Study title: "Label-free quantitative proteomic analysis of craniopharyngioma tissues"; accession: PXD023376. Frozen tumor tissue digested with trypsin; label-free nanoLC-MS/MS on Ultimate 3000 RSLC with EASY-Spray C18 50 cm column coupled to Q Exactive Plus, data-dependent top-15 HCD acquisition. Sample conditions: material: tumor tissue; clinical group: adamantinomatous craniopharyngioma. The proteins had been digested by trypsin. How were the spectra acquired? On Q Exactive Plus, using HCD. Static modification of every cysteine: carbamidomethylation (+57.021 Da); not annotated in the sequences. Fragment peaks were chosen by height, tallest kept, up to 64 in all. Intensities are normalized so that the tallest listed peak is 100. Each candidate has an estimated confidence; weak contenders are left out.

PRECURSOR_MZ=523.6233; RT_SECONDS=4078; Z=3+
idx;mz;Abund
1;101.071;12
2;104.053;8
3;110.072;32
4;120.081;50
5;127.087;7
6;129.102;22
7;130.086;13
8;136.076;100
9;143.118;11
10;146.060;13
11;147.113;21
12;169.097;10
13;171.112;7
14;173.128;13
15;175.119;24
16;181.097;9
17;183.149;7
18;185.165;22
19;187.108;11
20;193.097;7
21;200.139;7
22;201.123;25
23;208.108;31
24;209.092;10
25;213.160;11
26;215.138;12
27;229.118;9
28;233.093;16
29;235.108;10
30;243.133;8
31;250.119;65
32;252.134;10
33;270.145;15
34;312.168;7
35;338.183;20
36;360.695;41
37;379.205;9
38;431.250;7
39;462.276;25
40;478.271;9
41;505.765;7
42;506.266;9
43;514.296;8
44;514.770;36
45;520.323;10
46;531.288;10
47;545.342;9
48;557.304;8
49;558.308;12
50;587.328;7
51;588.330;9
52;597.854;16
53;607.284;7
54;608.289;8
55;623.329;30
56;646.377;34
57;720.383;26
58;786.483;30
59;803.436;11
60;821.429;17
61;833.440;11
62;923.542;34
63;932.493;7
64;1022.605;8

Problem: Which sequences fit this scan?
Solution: NYPATVHGALLSGLR - 0.99

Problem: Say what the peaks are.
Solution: 110.072 = immonium H, 136.076 = immonium Y, 175.119 = y1, 250.119 = a2, 252.134 = int PAT-H2O, 270.145 = int PAT, 338.183 = int TVH, 462.276 = y9++, 545.342 = y5, 597.854 = y12++, 646.377 = y13++, 786.483 = y8, 923.542 = y9, 1022.605 = y10